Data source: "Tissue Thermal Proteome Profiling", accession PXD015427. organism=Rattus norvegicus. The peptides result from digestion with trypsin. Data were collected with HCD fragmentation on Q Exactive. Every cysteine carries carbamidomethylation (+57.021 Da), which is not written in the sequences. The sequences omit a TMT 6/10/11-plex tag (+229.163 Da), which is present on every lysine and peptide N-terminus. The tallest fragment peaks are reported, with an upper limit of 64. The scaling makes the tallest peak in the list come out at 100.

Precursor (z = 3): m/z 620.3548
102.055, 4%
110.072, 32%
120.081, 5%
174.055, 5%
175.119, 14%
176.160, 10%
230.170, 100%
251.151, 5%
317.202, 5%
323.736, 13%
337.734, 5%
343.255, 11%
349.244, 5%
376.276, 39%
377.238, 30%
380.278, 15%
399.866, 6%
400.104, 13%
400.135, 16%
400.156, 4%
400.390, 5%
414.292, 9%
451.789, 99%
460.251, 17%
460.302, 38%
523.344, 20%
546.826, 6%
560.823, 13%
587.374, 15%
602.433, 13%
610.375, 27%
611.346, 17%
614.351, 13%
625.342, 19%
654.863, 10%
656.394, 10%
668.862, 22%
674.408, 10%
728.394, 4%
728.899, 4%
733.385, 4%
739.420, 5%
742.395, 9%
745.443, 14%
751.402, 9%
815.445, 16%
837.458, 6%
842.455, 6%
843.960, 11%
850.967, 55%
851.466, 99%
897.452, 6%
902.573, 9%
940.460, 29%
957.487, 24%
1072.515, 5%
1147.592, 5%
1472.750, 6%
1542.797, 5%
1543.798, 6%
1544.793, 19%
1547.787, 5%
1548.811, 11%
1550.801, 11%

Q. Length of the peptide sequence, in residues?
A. It contains 9 residues.

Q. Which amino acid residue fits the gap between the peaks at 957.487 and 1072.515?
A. The interval measures 115.028 and matches aspartate (D), residue mass 115.027.

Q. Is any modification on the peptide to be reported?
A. Yes. On the peptide: dioxidation on W5.

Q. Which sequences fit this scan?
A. SKLDW(+31.99)ESFK
Match probability: 90%

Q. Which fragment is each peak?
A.
- imm E, 102.055
- imm F, 120.081
- cleaved tag, 230.170
- b1, 317.202
- b2(2+), 337.734
- y1, 376.276
- b4(2+), 451.789
- y2, 523.344
- b5(2+), 560.823
- y3, 610.375
- prec-18(3+), 614.351
- b6(2+), 625.342
- b7(2+), 668.862
- b8-18(2+), 733.385
- y4, 739.420
- b8(2+), 742.395
- b4, 902.573
- y5-17, 940.460
- y5, 957.487
- y6, 1072.515

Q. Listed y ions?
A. y1, y2, y3, y4, y5 and y6.

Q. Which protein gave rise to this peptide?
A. Craniofacial development protein 1 (Cfdp1, Q75UQ2), residues 240 to 248 (other genes whose proteins hold it: 1).

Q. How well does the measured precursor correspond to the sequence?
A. The calculated value is m/z 620.3554, and the resulting error is -1.0 ppm.